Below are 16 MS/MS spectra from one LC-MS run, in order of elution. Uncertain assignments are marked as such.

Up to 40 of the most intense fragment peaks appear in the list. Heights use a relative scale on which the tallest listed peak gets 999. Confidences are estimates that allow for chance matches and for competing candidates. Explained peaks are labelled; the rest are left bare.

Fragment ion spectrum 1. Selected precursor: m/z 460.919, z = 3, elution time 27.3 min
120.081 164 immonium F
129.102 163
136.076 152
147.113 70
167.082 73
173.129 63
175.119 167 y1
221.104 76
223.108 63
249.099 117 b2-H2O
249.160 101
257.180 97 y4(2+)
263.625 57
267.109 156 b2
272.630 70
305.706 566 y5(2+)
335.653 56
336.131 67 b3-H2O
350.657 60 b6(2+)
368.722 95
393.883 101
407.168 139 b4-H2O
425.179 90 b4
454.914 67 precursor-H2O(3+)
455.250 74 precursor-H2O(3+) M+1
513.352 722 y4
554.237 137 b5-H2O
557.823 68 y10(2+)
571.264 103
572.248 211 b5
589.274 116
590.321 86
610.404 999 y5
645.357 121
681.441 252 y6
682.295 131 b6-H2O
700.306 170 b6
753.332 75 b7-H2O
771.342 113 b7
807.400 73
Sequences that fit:
- EHSAFQAPPLKR [confident]
Formula: C62H97N19O17; Backbone bonds with an ion: 7 of 11; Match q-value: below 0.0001

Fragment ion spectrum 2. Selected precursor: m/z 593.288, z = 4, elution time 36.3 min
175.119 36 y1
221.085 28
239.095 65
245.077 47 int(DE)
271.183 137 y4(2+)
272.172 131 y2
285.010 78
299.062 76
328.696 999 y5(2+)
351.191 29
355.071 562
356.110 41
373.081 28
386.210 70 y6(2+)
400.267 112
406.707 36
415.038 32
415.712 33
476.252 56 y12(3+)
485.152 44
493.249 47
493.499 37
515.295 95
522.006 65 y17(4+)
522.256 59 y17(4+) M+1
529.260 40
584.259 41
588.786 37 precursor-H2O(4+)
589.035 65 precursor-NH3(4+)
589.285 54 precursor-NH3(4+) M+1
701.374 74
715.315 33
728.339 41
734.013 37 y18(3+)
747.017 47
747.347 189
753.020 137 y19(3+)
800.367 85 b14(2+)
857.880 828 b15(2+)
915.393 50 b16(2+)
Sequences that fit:
- LGDDEERESSLRPDDDRIPR [probable]
Formula: C95H156N32O39; Backbone bonds with an ion: 9 of 19; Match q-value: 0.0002; Taxon: Cricetulus griseus

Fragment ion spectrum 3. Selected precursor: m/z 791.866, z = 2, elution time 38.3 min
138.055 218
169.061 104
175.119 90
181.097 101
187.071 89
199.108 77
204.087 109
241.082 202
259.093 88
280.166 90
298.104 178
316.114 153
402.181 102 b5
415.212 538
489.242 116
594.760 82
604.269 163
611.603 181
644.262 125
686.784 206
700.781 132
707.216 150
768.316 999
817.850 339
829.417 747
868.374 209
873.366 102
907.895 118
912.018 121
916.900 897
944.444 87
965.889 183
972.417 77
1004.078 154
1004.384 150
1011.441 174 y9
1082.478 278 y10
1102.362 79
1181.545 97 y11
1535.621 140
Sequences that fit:
- AGMAAVASSTSNC(cam)DLK [possible]

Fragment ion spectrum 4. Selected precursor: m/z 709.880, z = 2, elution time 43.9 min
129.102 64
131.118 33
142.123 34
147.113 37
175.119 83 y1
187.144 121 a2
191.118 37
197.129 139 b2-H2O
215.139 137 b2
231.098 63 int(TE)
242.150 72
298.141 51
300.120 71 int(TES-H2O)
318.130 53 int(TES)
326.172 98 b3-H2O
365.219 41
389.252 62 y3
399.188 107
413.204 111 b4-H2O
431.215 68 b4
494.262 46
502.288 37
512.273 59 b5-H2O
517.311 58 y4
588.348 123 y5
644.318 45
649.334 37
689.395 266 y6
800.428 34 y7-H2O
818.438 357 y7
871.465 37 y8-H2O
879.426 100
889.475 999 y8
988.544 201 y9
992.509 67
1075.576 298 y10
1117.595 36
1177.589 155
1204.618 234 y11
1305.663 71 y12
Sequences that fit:
- ITESVAETAQTIR [confident]
Formula: C59H103N17O23; Backbone bonds with an ion: 11 of 12; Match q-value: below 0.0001

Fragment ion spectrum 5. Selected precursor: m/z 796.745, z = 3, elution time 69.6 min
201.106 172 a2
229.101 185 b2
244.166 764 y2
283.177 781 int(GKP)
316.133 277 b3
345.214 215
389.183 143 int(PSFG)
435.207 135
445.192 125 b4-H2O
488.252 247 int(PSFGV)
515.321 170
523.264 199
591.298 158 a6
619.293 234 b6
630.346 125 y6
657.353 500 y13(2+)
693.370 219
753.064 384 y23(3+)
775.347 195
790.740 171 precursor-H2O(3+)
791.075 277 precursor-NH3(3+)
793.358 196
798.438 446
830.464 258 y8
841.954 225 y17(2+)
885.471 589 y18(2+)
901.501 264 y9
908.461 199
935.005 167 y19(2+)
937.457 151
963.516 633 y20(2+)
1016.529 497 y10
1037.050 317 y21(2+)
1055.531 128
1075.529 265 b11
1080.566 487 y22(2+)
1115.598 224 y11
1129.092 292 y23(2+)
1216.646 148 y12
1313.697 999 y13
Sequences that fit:
- MPSFGVSAP(ox)GKPTVDASLEVASPK [confident]
Formula: C105H170N26O35S; Backbone bonds with an ion: 15 of 23; Taxon: Cricetulus griseus

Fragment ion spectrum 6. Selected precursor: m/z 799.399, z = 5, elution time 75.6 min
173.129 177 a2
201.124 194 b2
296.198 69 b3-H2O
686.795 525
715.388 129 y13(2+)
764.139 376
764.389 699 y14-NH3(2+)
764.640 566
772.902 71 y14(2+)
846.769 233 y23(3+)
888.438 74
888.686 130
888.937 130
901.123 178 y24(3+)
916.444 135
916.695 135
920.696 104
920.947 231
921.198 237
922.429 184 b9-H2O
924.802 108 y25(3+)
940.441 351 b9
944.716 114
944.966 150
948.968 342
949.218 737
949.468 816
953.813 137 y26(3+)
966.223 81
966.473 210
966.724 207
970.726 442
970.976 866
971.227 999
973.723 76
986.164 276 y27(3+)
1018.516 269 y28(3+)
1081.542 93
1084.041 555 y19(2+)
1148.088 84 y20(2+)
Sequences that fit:
- LSLEGDHSTPPSAYGSVKPYTNFDAERDALNIETAVK [probable]
Formula: C175H270N46O61; Backbone bonds with an ion: 11 of 36; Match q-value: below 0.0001

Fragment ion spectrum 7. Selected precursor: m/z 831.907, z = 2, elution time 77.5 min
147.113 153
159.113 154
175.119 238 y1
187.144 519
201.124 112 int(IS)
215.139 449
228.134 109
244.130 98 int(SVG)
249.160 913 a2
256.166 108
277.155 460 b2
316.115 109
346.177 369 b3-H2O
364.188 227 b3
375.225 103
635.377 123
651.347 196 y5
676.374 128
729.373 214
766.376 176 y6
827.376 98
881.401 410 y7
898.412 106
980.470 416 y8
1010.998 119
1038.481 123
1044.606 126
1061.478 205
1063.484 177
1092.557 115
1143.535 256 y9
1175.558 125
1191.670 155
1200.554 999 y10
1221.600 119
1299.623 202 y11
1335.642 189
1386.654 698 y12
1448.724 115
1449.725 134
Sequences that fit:
- YISVGYVDDTEFVR [confident]
Formula: C76H111N17O25; Backbone bonds with an ion: 9 of 13; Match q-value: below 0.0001

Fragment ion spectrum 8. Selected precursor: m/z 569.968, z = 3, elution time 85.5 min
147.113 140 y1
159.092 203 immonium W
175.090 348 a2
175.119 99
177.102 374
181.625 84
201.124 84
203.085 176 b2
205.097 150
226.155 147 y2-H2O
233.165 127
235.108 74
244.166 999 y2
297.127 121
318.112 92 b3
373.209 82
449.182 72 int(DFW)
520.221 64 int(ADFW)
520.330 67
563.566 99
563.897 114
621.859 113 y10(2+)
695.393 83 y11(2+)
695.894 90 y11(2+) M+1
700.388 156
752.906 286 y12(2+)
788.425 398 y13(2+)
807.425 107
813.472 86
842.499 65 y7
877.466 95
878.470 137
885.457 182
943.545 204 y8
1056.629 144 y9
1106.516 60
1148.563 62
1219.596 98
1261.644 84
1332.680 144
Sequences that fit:
- MADFWLTEKDLIPK with an M+1 precursor [probable]
Formula: C80H123N17O22S; Backbone bonds with an ion: 9 of 13

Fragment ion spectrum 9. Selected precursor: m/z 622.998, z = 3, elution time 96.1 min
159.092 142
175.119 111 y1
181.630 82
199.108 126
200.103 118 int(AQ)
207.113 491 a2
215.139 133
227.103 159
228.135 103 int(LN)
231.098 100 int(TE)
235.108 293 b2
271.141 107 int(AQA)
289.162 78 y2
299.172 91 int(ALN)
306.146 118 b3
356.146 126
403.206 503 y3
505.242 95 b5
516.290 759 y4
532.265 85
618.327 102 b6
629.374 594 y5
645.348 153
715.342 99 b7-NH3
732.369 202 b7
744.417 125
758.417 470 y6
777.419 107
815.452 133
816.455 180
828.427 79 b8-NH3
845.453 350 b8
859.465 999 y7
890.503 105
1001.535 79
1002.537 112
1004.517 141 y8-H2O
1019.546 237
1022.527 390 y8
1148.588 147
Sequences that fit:
- AYAQALNLYTELLNNR [confident]
Formula: C83H131N23O26; Backbone bonds with an ion: 13 of 15; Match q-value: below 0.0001; Taxon: Cricetulus griseus

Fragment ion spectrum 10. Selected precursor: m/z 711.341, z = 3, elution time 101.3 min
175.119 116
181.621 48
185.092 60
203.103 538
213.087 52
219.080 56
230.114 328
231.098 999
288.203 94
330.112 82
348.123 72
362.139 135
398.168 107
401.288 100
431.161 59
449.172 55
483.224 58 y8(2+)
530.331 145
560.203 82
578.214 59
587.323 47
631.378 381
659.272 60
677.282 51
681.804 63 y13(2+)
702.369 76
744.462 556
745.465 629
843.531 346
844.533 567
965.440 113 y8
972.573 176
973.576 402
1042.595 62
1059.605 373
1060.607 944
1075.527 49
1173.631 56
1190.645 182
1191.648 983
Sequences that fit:
- EWLIEVPGGADPMEDQFAK [possible]
Probable co-eluting peptide: TEMSEVLTEILR, 2+, precursor 710.88. Ions: 175.119 [y1]; 231.098 [b2]; 288.203 [y2]; 362.139 [b3]; 401.288 [y3]; 449.172 [b4]; 530.331 [y4]; 578.214 [b5]; 631.378 [y5]; 677.282 [b6]; 744.462 [y6]; 843.531 [y7]; 972.573 [y8]; 1059.605 [y9]; 1190.645 [y10]

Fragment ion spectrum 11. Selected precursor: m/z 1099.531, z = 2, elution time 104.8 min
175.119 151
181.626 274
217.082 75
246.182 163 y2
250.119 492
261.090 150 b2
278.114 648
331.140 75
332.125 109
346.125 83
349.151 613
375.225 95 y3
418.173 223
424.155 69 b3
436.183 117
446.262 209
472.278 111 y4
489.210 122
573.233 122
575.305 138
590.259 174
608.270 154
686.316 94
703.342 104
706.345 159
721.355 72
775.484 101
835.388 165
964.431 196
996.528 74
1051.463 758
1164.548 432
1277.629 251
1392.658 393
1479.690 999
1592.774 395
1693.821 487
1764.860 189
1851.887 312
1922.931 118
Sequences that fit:
- MEYFEEAVNYLLSHPEVK [probable]
Formula: C101H148N22O31S; Backbone bonds with an ion: 5 of 17; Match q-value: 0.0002
Probable co-eluting peptide: NYASATLSDLLSEEMEAEVK, 2+, precursor 1100.52. Ions: 278.114 [b2]; 349.151 [b3]; 436.183 [b4]; 446.262 [y4]; 575.305 [y5]; 608.270 [b6]; 706.345 [y6]; 721.355 [b7]; 835.388 [y7]; 964.431 [y8]; 1051.463 [y9]; 1164.548 [y10]; 1277.629 [y11]; 1392.658 [y12]; 1479.690 [y13]; 1592.774 [y14]; 1693.821 [y15]; 1764.860 [y16]; 1851.887 [y17]; 1922.931 [y18]

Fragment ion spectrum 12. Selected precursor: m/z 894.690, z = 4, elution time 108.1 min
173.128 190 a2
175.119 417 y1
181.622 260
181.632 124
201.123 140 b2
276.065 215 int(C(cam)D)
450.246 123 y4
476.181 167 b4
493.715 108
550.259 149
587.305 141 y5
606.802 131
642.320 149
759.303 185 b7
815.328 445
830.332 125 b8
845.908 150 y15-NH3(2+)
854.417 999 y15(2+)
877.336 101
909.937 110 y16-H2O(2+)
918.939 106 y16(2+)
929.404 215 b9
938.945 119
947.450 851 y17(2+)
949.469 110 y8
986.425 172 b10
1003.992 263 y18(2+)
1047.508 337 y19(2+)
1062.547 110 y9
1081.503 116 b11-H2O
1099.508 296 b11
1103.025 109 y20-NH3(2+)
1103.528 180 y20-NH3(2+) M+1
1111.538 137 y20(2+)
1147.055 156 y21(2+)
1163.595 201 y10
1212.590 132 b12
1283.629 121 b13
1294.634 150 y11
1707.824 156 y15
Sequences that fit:
- SLC(cam)DPGEAVGLLAAQSIGEPSTQMTLNTFHFAGR [confident]
Formula: C154H243N43O51S2; Backbone bonds with an ion: 22 of 33; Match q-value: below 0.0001

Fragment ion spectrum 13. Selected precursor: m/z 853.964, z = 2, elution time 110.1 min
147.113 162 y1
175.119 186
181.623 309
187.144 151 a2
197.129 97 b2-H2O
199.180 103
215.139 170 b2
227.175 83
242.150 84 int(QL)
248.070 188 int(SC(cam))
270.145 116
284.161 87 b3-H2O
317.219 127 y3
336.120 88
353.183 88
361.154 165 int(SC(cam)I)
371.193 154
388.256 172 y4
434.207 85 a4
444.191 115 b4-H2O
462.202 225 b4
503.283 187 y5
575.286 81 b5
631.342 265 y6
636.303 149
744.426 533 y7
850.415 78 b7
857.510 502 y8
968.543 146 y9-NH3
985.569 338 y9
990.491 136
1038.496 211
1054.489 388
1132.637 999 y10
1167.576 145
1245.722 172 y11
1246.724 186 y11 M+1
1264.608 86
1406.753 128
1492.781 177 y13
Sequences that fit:
- ITSC(cam)IFQLLQDAGIK [confident]
Formula: C76H127N19O23S; Backbone bonds with an ion: 11 of 14; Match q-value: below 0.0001
Probable co-eluting peptide: ILQSSSEIGYDAMLGDFVNM(ox)VEK, 3+, precursor 854.74. Ions: 227.175 [b2]; 636.303 [y5]; 1054.489 [y9]; 1167.576 [y10]; 1264.608 [b12]

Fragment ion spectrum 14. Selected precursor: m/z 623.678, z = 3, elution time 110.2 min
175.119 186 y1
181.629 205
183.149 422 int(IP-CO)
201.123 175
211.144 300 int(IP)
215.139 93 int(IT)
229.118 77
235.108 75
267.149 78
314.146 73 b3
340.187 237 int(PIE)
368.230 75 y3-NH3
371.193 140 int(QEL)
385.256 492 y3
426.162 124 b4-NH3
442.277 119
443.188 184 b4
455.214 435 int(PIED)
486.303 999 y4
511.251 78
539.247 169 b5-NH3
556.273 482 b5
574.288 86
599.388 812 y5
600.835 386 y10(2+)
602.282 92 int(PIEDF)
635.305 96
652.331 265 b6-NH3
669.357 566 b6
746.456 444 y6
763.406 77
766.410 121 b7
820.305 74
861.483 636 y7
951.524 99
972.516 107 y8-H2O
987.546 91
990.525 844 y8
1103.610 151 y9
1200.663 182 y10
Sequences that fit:
- ANQELIPIEDFITPLR [confident]
Formula: C85H137N21O26; Backbone bonds with an ion: 12 of 15; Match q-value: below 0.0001; Taxon: Cricetulus griseus

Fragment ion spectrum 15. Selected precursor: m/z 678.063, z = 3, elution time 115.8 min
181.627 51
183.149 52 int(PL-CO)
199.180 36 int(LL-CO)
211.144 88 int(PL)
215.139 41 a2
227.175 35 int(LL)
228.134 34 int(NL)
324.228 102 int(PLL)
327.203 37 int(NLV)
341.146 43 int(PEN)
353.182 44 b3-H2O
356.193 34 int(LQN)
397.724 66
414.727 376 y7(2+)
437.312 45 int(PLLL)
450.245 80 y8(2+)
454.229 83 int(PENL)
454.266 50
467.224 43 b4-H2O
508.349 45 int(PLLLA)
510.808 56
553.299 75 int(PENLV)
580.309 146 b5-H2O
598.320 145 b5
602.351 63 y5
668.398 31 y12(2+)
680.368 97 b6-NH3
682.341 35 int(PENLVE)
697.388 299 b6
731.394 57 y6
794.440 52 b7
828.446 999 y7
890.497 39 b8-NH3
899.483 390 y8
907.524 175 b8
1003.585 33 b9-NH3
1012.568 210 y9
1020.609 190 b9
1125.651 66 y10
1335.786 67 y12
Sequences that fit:
- ELQNLVPLLLAPENLVEK [confident]
Formula: C93H158N22O28; Backbone bonds with an ion: 9 of 17; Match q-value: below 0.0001

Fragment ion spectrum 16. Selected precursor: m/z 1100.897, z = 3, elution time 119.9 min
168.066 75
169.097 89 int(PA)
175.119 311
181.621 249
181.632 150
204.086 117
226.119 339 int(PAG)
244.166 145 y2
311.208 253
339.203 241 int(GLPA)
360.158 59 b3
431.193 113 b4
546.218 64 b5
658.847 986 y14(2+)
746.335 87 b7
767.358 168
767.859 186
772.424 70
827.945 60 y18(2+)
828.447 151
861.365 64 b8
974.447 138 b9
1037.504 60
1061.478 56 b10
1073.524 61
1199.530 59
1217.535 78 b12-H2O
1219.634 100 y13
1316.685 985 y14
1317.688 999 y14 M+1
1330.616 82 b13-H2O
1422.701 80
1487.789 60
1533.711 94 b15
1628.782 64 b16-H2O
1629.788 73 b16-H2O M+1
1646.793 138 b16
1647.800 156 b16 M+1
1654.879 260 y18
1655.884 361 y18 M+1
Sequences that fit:
- DPFADLSDLSSSLQGLPAGLPPGGFVATSASTPK [probable]
Formula: C147H230N36O50; Backbone bonds with an ion: 12 of 33; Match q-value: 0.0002

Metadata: Species of origin: Cricetulus griseus. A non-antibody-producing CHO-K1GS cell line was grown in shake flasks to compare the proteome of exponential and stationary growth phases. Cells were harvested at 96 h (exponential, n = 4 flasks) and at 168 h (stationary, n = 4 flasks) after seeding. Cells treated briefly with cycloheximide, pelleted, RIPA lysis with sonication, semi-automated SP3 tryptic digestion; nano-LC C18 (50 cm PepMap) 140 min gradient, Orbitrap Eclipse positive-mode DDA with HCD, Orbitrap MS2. Conditions of this sample: strain: CHO-K1GS (non-antibody producing); material: cell pellet; medium: CD FortiCHO with 4 mM L-glutamine; treatment: cycloheximide before harvest; dose: 100 µg/ml for 5 min; time: 96 h (exponential phase). The protein sample was treated with trypsin for digestion. Run on Orbitrap Eclipse, fragmented with HCD.